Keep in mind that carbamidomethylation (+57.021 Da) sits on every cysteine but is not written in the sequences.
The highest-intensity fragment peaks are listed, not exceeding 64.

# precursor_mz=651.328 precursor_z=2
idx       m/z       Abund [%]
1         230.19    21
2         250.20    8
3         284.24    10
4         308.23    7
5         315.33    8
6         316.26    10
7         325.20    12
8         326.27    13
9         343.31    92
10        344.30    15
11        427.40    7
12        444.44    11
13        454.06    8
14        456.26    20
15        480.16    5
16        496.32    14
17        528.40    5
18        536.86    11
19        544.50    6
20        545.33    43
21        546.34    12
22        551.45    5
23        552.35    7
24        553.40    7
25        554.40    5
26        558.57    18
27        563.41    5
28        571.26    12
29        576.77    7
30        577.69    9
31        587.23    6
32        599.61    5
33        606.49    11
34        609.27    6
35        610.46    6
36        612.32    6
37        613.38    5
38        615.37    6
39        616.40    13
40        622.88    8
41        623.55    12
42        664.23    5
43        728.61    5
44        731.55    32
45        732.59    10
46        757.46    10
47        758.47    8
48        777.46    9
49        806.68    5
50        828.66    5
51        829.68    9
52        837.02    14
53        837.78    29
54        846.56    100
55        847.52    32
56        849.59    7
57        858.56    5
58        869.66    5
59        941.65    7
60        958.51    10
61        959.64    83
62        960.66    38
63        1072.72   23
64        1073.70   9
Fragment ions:
ion	m/z
y2 +YK[+6.0201]	316.26
y3 +Q	444.44
y4 +T	545.33
y5 +W	731.55
y6 +D	846.56
y7 +L	959.64
y8 +I	1072.72
y8++	536.86
b2 +ND	230.19
b3 +I	343.31
b4 +L	456.26
b5 +D	571.26
b6 +W	757.46
b7 +T	858.56
y3-NH3	427.40
y4-NH3	528.40
y6-H2O	828.66
y7-H2O	941.65
b3-H2O	325.20
b3-NH3	326.27
a3	315.33
y4 M+1	546.34
y5 M+1	732.59
y6 M+1	847.52
y7 M+1	960.66
y8 M+1	1073.70
Proposed peptides: {"NDILDWTQYK[+6.0201]": "99%"}
Mods: a heavy SILAC label on K10
Formula: C53[13C]6H86N14O19
Calculated monoisotopic mass: 1300.6395 Da
Bond coverage: 7 of 9
Protein match: Glutamate 5-kinase (PRO1, P32264)
Protein positions: 112-121
Species: Saccharomyces cerevisiae
Stretches of unproven order: N1-D2, Y9-K10

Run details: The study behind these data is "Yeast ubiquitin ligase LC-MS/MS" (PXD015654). The material is from Saccharomyces cerevisiae. Protein digestion was performed with trypsin. Fragmentation was carried out by CID, with LTQ Orbitrap Velos as the instrument. Low-resolution MS/MS; allow 0.5 m/z on fragment masses.